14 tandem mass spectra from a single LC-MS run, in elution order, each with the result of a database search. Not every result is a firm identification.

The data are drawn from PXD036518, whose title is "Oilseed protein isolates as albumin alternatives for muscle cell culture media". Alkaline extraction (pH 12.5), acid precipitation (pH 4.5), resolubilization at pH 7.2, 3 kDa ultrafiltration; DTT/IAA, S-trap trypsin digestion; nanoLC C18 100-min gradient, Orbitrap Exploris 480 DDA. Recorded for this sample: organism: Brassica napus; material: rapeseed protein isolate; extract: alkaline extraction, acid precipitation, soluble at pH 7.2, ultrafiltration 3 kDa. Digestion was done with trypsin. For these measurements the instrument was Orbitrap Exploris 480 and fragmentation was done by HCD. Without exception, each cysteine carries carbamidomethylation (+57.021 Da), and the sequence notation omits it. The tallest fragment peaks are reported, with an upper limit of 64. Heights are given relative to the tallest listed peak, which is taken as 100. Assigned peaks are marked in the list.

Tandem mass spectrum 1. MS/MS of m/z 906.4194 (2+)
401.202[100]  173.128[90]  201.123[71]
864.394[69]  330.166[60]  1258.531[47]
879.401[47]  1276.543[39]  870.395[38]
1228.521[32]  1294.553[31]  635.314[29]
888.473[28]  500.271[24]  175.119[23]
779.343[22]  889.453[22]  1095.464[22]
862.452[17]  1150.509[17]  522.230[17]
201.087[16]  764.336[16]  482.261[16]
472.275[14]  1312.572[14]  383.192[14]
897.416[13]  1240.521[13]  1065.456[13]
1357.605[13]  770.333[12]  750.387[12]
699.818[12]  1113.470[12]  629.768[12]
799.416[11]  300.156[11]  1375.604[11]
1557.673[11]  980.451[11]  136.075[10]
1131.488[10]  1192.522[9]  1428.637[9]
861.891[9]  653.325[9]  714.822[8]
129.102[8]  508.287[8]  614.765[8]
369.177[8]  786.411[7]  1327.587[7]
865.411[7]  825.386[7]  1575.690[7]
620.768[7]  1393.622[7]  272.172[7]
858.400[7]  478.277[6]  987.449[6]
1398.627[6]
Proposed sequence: unknown
Neutral mass: 1810.824 Da

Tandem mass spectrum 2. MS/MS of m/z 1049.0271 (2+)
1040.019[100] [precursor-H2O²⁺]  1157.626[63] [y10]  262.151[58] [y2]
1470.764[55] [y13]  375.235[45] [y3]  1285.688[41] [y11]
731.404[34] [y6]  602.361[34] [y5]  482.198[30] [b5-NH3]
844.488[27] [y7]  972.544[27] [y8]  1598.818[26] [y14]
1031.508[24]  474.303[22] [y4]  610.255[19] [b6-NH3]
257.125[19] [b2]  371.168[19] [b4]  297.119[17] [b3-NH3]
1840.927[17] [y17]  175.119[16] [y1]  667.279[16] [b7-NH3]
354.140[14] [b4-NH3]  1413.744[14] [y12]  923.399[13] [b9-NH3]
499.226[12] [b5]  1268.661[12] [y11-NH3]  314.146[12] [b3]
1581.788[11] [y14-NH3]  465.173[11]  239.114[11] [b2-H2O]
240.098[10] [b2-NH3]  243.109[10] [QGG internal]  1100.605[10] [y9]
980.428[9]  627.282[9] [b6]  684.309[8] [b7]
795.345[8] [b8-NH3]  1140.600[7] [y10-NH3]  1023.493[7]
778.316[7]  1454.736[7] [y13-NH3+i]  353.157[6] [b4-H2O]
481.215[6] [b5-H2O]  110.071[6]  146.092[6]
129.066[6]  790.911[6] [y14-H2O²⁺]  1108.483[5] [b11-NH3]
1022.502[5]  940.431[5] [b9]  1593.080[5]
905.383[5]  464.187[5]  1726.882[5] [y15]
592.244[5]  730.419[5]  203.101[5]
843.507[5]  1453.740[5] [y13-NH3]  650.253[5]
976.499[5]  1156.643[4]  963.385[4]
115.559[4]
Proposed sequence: QQGGQQGQQGQQLQ[+0.9840]QVISR, fairly high, 85%; or QQGGQQGQQGQQ[+0.9840]LQQVISR, very low, 10%
Modified residues: deamidation on Q14 | Error: +1.8 ppm | Share of listed intensity explained: 87% | Backbone bonds with an ion: 17 of 18 | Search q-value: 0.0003 | Protein's organism: Brassica napus | Neutral mass: 2096.040 Da

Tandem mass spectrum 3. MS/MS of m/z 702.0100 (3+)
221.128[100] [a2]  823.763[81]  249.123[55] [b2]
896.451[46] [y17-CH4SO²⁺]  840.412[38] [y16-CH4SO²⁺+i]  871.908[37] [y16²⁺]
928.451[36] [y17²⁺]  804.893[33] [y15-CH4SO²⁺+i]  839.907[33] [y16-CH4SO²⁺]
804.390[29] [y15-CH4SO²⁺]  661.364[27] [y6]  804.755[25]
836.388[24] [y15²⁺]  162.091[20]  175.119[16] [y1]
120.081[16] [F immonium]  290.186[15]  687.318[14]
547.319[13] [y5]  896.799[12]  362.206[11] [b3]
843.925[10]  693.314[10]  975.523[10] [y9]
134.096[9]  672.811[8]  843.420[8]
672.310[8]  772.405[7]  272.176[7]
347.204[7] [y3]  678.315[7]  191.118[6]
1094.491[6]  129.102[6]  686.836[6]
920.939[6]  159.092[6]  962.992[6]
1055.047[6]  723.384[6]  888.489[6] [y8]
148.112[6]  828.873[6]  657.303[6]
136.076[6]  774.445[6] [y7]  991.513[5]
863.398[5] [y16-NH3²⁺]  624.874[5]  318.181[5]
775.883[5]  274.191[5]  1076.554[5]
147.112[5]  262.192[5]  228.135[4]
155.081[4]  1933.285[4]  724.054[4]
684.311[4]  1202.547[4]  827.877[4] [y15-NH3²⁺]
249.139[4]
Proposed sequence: TFLAGQDNM[+15.9949]LSNINTVATR with a sodium ion in place of a proton (+21.982 Da); the site is not settled, fairly high, 90%
Neutral mass: 2103.008 Da

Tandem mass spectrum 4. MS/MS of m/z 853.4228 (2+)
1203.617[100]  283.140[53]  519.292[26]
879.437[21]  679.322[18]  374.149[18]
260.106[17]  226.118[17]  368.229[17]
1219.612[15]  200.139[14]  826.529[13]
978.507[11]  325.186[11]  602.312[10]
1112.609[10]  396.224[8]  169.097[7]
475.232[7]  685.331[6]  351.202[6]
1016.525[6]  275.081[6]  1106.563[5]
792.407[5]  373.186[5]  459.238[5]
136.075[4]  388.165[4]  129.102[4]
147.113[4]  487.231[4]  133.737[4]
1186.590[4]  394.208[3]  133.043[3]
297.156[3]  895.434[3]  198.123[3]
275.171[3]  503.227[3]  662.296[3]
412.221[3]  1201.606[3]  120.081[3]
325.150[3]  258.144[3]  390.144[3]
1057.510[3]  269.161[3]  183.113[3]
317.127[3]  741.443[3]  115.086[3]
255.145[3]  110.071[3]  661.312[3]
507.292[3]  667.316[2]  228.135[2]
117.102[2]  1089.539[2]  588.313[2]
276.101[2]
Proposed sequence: none found
Neutral mass: 1704.831 Da

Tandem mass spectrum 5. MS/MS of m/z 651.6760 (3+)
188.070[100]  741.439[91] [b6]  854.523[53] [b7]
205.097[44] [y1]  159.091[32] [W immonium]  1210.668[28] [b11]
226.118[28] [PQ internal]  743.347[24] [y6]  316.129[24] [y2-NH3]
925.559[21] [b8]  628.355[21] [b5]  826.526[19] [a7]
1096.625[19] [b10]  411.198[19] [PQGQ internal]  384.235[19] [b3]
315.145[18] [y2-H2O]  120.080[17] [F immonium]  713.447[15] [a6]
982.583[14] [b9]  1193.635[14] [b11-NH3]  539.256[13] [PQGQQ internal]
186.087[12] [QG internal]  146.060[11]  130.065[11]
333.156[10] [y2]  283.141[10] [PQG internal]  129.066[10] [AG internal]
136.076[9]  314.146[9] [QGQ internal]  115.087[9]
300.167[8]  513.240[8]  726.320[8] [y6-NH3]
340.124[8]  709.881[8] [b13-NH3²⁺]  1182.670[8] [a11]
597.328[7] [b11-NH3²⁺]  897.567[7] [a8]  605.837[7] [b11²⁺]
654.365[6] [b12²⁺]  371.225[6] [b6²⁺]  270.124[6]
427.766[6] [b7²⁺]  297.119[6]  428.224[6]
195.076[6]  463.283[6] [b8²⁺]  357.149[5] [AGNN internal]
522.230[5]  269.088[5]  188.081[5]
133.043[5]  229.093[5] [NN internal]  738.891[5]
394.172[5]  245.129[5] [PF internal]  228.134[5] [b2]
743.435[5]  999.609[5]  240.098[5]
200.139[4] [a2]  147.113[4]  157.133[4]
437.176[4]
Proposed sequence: NLRPFLLAGNNPQGQQW, low, 50%; or NLRPFLIAGNNPQGQQW, low, 50%
Neutral mass: 1952.006 Da

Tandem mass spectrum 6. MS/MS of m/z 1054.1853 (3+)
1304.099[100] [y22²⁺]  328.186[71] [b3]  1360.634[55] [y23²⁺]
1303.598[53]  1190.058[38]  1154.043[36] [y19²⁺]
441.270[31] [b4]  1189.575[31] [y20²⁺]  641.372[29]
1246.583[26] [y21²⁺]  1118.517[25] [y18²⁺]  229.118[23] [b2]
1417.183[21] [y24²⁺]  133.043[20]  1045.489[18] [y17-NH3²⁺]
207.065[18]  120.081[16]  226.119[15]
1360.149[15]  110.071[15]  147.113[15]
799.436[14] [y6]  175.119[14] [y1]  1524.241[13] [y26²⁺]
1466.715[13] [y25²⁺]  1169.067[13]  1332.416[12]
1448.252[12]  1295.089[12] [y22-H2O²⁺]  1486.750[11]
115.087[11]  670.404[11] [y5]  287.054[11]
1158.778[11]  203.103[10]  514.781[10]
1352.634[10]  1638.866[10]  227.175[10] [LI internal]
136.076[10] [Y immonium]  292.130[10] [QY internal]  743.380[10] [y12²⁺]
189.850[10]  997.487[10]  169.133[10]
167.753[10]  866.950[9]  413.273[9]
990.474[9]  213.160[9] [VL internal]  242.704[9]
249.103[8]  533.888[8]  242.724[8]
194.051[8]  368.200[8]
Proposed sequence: IDVLIN[+0.9840]NAAEQYESNSIEEIDEPRLER, fairly high, 90%
Modified residues: deamidation on N6 | Error: +4.2 ppm | Share of listed intensity explained: 54% | Backbone bonds with an ion: 13 of 26 | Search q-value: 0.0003 | Neutral mass: 3159.534 Da

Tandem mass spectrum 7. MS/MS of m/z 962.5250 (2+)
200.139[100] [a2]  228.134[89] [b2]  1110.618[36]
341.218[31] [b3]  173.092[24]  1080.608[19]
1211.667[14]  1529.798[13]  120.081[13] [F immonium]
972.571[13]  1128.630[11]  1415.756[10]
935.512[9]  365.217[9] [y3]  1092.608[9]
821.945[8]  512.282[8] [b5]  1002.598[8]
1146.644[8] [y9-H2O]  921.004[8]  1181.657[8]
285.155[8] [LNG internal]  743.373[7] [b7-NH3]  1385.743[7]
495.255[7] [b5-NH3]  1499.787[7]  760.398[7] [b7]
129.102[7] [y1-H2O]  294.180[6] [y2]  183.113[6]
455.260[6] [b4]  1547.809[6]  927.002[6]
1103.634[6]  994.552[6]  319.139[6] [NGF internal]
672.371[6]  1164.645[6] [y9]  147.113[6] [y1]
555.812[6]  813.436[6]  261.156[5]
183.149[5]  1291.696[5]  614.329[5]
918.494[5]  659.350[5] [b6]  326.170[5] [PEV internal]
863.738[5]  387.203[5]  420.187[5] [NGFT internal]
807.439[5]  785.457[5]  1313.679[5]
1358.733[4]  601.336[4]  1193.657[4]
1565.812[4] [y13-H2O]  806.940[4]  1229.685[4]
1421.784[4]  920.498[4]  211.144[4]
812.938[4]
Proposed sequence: NILNGFTPEVLAK[+162.0528]AFK, medium, 80%; or none of these, very low, 20%
Neutral mass: 1923.035 Da

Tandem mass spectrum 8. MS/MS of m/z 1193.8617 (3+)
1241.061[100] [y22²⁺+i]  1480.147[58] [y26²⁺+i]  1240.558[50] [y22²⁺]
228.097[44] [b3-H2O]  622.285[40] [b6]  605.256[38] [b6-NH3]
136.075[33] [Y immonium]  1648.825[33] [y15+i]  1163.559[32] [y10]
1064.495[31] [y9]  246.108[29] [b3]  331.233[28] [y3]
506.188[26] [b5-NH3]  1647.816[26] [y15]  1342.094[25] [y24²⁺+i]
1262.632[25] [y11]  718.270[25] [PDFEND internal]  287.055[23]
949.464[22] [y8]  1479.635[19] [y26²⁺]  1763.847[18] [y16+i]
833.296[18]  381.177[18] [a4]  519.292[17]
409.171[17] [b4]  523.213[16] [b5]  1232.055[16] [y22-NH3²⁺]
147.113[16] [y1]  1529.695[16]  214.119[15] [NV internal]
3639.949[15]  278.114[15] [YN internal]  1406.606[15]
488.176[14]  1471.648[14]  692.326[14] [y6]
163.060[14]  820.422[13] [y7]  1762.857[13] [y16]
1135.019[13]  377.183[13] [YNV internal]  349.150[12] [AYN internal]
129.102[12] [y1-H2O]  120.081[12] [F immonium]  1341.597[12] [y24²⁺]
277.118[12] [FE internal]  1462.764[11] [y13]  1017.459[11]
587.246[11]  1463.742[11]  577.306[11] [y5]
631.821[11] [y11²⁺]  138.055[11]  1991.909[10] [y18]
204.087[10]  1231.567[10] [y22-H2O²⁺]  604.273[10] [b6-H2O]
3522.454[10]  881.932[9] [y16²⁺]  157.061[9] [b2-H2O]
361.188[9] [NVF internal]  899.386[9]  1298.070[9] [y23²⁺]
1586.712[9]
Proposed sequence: SSAYNVFESDPDFENDN[+0.9840]GQSIVVDEKDMDALK, fairly high, 95%
Modified residues: deamidation on N17 | Error: +3.2 ppm | Share of listed intensity explained: 81% | Backbone bonds with an ion: 20 of 31 | Neutral mass: 3578.563 Da

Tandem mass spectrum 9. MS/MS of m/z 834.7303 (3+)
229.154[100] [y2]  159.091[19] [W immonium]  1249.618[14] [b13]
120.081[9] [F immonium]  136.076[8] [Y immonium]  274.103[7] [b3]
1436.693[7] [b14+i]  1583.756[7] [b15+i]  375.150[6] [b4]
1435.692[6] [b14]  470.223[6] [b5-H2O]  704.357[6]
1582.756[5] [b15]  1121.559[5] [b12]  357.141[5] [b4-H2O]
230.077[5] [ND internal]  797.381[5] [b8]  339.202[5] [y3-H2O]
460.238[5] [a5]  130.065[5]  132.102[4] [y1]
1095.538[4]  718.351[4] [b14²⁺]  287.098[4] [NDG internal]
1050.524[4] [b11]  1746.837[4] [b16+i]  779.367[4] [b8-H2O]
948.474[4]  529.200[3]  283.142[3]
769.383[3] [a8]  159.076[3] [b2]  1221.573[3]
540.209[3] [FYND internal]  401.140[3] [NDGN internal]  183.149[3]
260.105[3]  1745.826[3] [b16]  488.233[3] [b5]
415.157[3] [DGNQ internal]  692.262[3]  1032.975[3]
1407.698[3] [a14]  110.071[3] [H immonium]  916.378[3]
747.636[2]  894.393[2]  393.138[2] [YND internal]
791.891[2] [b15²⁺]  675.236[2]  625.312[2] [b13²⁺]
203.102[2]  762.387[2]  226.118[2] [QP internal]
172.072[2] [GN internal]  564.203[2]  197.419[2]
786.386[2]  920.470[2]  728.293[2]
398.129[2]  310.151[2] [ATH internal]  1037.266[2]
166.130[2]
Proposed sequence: TGDTIATHPGVAQWFYNDGNQPL, high, 99%
Modified residues: none | Error: +3.2 ppm | Share of listed intensity explained: 80% | Backbone bonds with an ion: 13 of 22 | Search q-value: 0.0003 | Neutral mass: 2501.169 Da

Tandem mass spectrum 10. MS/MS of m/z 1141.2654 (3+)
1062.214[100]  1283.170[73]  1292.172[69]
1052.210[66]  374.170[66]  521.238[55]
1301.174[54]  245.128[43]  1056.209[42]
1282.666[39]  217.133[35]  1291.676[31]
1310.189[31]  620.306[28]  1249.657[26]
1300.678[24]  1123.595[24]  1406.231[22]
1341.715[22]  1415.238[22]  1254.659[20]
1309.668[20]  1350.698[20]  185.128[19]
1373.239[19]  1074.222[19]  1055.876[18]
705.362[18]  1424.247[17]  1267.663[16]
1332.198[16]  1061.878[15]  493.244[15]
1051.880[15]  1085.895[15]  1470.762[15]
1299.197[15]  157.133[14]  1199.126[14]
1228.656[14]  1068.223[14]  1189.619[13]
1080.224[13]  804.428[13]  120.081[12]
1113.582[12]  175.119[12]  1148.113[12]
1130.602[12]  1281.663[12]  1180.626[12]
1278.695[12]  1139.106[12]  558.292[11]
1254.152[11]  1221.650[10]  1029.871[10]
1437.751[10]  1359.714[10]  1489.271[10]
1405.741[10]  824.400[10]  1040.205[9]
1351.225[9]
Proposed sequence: no peptide assigned
Neutral mass: 3420.774 Da

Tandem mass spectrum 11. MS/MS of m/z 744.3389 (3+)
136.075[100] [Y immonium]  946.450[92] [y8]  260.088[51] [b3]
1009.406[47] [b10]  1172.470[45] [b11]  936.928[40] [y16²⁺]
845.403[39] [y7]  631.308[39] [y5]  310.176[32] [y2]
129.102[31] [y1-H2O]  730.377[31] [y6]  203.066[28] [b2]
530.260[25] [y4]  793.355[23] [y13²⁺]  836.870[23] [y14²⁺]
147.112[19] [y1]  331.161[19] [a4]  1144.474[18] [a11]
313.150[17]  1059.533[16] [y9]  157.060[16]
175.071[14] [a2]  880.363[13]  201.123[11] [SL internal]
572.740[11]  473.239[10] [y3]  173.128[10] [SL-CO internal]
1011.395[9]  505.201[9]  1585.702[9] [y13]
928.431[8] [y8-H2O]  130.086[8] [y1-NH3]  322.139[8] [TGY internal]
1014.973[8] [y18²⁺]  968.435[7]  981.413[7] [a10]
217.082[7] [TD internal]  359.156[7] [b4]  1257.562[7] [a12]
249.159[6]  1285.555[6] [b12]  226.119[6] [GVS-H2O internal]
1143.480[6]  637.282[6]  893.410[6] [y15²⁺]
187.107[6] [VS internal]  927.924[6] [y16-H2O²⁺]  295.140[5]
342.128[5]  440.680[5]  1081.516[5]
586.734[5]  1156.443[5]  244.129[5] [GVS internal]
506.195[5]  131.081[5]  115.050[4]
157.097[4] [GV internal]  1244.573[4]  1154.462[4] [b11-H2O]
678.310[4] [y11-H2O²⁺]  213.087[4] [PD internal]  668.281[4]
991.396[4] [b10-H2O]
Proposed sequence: SDGVSLSPDEYITDVTGYYK + a sodium ion in place of a proton (+21.982 Da) (site open), fairly high, 90%
Neutral mass: 2229.995 Da

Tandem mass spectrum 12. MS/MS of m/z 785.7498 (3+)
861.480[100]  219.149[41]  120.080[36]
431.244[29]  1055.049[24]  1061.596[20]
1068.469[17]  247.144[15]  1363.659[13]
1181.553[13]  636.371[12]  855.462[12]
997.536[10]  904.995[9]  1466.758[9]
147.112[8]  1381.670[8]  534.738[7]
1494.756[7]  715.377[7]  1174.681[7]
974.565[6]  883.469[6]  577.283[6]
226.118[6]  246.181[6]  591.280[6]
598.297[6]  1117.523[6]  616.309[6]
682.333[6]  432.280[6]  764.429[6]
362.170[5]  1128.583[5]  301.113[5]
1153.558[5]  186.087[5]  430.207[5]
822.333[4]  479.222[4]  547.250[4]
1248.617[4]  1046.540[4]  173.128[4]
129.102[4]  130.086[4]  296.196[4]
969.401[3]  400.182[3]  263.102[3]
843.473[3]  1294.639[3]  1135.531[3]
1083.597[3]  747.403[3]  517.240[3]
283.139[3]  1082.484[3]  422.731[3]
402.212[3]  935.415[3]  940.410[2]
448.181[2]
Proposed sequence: no peptide assigned
Neutral mass: 2354.228 Da

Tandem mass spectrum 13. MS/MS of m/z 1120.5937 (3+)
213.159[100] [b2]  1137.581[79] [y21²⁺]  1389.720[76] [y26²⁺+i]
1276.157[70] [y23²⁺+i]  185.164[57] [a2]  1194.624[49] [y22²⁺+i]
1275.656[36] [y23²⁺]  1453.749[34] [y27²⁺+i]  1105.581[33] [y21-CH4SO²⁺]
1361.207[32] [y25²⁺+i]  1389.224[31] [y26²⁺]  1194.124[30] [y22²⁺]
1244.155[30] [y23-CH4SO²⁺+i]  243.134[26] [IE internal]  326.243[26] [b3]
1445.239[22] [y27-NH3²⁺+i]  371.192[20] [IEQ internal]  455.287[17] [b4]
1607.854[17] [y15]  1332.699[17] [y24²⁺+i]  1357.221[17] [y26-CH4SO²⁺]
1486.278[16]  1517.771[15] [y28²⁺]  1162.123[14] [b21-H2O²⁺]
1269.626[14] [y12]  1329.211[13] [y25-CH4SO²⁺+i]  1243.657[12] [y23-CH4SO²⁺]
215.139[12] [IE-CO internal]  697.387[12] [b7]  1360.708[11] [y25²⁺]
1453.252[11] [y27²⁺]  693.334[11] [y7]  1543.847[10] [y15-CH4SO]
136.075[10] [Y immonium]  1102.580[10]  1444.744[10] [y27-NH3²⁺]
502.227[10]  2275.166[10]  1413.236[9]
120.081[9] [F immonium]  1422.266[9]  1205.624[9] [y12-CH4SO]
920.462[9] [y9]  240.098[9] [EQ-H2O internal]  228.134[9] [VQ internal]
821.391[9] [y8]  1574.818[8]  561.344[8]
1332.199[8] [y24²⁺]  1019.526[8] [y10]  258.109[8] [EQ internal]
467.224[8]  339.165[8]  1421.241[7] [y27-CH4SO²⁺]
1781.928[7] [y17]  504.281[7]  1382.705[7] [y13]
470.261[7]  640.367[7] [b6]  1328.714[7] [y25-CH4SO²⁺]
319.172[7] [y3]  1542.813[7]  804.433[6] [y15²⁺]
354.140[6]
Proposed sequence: VIIEQGGLYLPTFFSSPKISYVVQGM[+15.9949]GISGR, low, 55%; or LVIEQGGLYLPTFFSSPKISYVVQGM[+15.9949]GISGR, very low, 35%
Neutral mass: 3358.759 Da

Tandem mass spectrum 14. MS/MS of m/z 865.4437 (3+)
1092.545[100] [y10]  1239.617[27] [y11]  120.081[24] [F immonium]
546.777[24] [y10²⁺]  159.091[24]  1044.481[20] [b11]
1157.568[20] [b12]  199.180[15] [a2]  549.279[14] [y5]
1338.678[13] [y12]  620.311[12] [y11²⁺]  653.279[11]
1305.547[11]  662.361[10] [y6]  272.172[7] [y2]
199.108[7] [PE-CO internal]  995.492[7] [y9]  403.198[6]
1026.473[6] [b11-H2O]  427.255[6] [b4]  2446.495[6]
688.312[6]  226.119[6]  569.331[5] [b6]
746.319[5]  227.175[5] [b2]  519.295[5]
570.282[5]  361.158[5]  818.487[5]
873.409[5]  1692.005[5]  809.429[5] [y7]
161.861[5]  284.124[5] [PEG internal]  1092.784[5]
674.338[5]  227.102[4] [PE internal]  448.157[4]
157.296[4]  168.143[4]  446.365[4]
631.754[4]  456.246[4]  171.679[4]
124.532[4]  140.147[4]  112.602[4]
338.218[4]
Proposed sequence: LIAEAASN[+0.9840]GSELVVFPEGFIGGYPR, fairly high, 90%
Modified residues: deamidation on N8 | Error: +1.1 ppm | Share of listed intensity explained: 67% | Backbone bonds with an ion: 13 of 24 | Neutral mass: 2593.309 Da